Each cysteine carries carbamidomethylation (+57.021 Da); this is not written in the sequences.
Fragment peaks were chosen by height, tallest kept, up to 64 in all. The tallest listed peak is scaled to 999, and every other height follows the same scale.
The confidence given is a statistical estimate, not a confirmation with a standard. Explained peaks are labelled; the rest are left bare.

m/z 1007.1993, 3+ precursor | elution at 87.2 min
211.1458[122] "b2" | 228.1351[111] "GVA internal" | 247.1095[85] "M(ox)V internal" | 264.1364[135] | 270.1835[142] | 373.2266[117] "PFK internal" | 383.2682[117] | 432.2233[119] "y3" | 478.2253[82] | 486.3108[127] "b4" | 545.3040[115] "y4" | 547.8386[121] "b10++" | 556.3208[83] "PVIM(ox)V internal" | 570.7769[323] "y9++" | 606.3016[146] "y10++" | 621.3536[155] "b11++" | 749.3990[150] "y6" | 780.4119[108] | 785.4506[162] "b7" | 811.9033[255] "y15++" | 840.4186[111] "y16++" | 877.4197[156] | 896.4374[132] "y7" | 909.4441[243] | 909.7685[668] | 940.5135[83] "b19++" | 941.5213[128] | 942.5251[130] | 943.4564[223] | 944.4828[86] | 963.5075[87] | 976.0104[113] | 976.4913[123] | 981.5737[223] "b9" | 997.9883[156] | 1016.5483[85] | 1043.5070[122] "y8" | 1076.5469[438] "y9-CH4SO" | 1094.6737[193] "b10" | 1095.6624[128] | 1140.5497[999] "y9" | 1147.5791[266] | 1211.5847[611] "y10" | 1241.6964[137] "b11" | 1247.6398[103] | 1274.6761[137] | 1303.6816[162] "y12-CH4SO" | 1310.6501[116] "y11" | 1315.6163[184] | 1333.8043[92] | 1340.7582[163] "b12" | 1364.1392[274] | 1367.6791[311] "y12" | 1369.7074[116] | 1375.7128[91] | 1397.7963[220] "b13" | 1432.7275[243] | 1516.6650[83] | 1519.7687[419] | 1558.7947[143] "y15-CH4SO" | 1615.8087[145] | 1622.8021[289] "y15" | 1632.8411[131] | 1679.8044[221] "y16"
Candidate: LPFKPTTPVIM(ox)VGPGTGVAPFM(ox)GFIQER
Match probability: 99%
Modifications: oxidation on M11 and oxidation on M22
Elemental formula: C140H219N33O37S2
Matched intensity: 57%
Bond coverage: 17 of 27
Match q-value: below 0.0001
Protein match: NADPH--cytochrome P450 reductase (Por, P37040)
Protein positions: 520-547

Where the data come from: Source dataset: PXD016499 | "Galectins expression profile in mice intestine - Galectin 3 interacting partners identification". This sample is of Mus musculus origin. Recorded for this sample: strain: C57BL/6; material: jejunum enterocytes. Enzymatic digestion was performed using trypsin. Precursors were fragmented using HCD.